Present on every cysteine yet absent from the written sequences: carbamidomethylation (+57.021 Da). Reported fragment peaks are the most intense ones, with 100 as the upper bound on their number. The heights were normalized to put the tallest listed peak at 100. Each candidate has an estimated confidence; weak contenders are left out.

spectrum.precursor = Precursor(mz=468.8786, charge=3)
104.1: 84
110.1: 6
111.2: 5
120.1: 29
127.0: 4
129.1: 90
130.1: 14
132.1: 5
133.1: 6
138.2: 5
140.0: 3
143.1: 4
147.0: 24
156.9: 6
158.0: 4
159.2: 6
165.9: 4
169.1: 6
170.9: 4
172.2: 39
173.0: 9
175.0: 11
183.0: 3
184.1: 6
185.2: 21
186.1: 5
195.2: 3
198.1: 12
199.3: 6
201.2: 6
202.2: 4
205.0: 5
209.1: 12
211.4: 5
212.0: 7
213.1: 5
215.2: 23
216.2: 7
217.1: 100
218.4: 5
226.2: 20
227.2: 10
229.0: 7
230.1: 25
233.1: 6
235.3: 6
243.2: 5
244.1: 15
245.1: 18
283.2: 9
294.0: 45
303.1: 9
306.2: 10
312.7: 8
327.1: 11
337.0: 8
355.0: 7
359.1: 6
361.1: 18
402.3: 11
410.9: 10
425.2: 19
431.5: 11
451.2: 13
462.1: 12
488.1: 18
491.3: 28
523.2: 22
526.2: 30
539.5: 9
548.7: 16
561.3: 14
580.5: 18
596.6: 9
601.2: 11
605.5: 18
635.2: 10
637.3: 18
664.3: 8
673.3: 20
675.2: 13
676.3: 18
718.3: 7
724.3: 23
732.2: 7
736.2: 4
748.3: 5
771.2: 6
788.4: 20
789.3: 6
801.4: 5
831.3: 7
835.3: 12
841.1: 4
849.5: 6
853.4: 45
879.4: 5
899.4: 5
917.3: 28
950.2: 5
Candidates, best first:
* MLDKEDFTMM(+15.99)K (fairly confident)
* MLDKEDFTM(+15.99)MK (doubtful)
Elemental formula: C59H97N13O20S3 | Explained intensity: 42% | Bond coverage: 10 of 10 | Neutral mass: 1403.614 Da
Annotation (first sequence):
y1	147.0
y2	294.0
y3	425.2
y4	526.2
y5	673.3
y5++	337.0
y6	788.4
y7	917.3
y8++	523.2
y10++	637.3
b2	245.1
b4	488.1
b6	732.2
b7	879.4
y1-H2O	129.1
a2	217.1
imm(M)	104.1
imm(F)	120.1
y6 isotope	789.3

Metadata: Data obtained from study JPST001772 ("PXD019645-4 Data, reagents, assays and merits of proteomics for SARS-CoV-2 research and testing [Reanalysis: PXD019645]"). Digested with trypsin. Measurements were performed with Orbitrap Fusion Lumos as the instrument. Fragment masses are of low resolution, good to about 0.5 m/z.